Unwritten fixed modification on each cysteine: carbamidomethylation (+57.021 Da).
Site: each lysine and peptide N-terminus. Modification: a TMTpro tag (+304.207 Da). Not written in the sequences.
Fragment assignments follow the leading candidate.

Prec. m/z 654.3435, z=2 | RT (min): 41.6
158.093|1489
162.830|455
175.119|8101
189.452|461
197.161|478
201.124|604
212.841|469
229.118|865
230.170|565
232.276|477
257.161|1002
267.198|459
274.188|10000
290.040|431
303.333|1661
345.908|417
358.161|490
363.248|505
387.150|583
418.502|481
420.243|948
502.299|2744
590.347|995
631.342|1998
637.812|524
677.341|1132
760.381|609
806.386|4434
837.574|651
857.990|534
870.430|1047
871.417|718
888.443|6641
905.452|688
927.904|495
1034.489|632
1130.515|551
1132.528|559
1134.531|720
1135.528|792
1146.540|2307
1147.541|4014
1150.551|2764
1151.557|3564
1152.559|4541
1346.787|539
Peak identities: 175.119 = y1 +R, 274.188 = y2 +V, 502.299 = y4 +VE, 631.342 = y5 +E, 760.381 = y6 +E, 888.443 = y7 +Q, 420.243 = b1 +D, 677.341 = b3 +QE, 806.386 = b4 +E, 905.452 = b5 +V, 1034.489 = b6 +E, 158.093 = y1-NH3, 257.161 = y2-NH3, 870.430 = y7-H2O, 871.417 = y7-NH3, 201.124 = internal EV-CO, 229.118 = internal EV, 358.161 = internal EEV, 387.150 = internal QEE
Potential peptides:
- DQEEVEVR, 99%
Formula: C48[13C]7H91N13[15N]2O21
Theoretical neutral mass: 1306.6689 Da
Matched intensity: 60%
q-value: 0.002
From protein: RCG45278, isoform CRA_a (Jcad, A6K9F8)
Neutral mass: 1306.672 Da
Order not shown by the fragments: none

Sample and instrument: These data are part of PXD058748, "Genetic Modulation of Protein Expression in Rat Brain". Sample organism: Rattus norvegicus. Sample conditions: material: whole brain. Enzyme: trypsin. MS/MS on Orbitrap Fusion, fragmentation by HCD.